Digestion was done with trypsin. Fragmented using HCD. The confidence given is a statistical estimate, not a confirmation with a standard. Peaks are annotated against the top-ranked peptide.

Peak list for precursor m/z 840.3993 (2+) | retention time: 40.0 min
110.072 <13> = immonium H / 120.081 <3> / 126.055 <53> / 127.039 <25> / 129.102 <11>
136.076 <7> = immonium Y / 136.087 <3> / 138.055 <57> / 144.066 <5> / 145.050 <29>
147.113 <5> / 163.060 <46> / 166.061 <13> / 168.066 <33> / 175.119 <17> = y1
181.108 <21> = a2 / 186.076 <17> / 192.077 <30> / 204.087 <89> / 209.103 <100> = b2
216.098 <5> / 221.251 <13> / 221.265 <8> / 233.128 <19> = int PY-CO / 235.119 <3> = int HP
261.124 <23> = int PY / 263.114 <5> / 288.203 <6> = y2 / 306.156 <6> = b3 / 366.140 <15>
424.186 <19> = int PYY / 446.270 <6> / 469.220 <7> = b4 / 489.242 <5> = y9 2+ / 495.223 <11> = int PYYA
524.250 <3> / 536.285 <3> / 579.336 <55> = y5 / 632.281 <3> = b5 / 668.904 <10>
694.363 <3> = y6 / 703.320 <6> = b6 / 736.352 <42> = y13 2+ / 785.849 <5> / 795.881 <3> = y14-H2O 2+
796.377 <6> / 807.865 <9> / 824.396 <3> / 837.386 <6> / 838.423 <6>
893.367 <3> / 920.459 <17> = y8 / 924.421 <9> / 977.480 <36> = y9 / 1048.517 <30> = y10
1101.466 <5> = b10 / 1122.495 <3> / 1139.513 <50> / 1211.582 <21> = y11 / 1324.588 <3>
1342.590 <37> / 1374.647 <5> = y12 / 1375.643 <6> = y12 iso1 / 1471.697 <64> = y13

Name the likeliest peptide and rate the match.
AHPYYAGPEDGPHLR (99%)

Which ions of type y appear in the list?
y1, y2, y5, y6, y8, y9, y10, y11, y12 and y13.

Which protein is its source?
TBC1 domain family member 25 (TBC1D25, Q3MII6), residues 298 to 312.

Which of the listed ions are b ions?
b2, b3, b4, b5, b6 and b10.